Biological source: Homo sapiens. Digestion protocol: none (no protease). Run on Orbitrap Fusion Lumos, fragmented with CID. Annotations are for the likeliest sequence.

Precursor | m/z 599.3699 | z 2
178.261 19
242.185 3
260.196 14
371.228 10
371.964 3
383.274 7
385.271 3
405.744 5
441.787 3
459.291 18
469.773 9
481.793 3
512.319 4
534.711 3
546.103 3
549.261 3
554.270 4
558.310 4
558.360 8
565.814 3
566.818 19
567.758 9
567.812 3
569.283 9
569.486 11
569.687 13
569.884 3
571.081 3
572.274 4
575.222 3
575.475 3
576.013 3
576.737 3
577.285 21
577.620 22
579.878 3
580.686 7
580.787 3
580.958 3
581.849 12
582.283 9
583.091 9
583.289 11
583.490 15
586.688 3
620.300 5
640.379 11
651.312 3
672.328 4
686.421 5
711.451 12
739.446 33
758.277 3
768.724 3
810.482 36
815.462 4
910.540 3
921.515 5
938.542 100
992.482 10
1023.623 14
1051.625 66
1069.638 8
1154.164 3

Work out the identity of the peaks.
938.542 -> b8+; 1051.625 -> b9+; 810.482 -> b7+; 739.446 -> b6+; 459.291 -> y4+; 1023.623 -> a9+; 260.196 -> y2+; 711.451 -> a6+; 640.379 -> b5+; 371.228 -> y3-NH3+; 469.773 -> b8++; 558.360 -> y5+; 383.274 -> b3+; 405.744 -> b7++; 686.421 -> y6+; 921.515 -> b8-NH3+; 815.462 -> y7+; 512.319 -> b4+; 242.185 -> y2-H2O+; 910.540 -> a8+

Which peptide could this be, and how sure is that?
LLREQVAQLK
Match confidence: very high

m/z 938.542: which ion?
The peak at m/z 938.542 comes from b8+, that is, the first 8 residues (LLREQVAQ), charge 1+.

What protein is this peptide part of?
Transcription factor JunB (JUNB, P17275), residues 316 to 325; number of other genes with the same peptide: 1.

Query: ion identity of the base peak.
The peak at m/z 938.542 is assigned to b8+, which represents the first 8 residues (LLREQVAQ), charge 1+.